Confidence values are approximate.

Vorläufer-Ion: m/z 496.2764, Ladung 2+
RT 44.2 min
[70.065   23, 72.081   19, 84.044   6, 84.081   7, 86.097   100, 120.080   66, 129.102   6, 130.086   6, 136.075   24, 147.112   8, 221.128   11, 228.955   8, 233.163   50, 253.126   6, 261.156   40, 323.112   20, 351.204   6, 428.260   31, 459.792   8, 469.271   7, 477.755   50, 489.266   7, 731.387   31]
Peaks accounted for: 147.112 y1, 489.266 y4, 261.156 b2, 731.387 b6, 129.102 y1-H2O, 130.086 y1-NH3, 233.163 a2, 72.081 imm V, 84.044 imm E-H2O, 84.081 imm K-NH3, 86.097 imm L/I, 120.080 imm F
Candidates: {"FLLEEVNK": 0.98}
Modified residues: none; Molecular formula: C46H74N10O14; Monoisotopic mass: 990.5386 Da; Intensity explained: 64%; Bonds covered: 4 of 7; Protein match: Membrane-anchored lipid-binding protein SIP3 (SIP3, P38717); Position in protein: 1185-1192; Measured neutral mass: 990.538 Da; Residues whose order the peaks leave open: F1-L2, L3-E4, E5-V6

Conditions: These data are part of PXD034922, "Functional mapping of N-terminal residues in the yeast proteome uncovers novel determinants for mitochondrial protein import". This sample is of Saccharomyces cerevisiae origin. Conditions of this sample: strain: BY4741; material: cells; genotype: NAT3-protein A tagged; treatment: bait Nat3p (NatB); extract: IgG affinity purification of translating ribosomes (sel-TRAP). The proteins underwent trypsin digestion. Instrument: Q Exactive, HCD.